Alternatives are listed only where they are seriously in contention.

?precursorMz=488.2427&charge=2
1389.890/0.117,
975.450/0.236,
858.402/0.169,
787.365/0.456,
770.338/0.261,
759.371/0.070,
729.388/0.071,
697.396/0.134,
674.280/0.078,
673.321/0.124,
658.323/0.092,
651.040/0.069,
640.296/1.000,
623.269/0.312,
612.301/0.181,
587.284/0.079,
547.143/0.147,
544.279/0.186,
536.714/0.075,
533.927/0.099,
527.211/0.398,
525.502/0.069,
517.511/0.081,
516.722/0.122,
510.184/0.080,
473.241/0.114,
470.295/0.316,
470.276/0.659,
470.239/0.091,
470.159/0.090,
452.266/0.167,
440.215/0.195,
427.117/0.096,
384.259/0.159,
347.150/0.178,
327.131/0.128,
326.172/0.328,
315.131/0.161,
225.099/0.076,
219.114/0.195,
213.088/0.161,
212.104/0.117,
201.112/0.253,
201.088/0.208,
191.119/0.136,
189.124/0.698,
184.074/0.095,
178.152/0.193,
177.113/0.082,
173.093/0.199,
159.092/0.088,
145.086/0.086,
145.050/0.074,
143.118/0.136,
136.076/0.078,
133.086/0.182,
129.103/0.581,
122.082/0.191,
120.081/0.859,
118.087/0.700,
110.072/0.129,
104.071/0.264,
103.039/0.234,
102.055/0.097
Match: AENPDIFAV, 0.99
Elemental formula: C44H66N10O15; Calculated mass: 974.4709 Da; Error: -0.1 ppm; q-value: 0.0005; Source protein: High affinity cationic amino acid transporter 1 (SLC7A1, P30825); Precursor neutral mass: 974.471 Da
Peak identities: 118.087 y1, 189.124 y2, 201.088 b2, 315.131 b3, 527.211 b5, 640.296 b6, 787.365 b7, 858.402 b8, 510.184 b5-NH3, 623.269 b6-NH3, 770.338 b7-NH3, 173.093 a2, 612.301 a6, 759.371 a7, 191.119 FA-CO internal, 212.104 NP internal, 213.088 PD internal, 219.114 FA internal, 326.172 PDI internal, 327.131 NPD internal, 440.215 NPDI internal, 473.241 PDIF internal, 544.279 PDIFA internal, 102.055 immonium E, 120.081 immonium F

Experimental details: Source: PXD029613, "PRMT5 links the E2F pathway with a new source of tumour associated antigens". The biological material was derived from Homo sapiens. Immunopeptidomics of HLA class I peptides from HCT116 colon cancer cells treated with the PRMT5 inhibitor T1-44 or DMSO vehicle. The aim is to find retained-intron-derived peptides presented on MHC class I after PRMT5 inhibition. No protease was used to prepare these peptides. For these measurements the instrument was Orbitrap Fusion Lumos.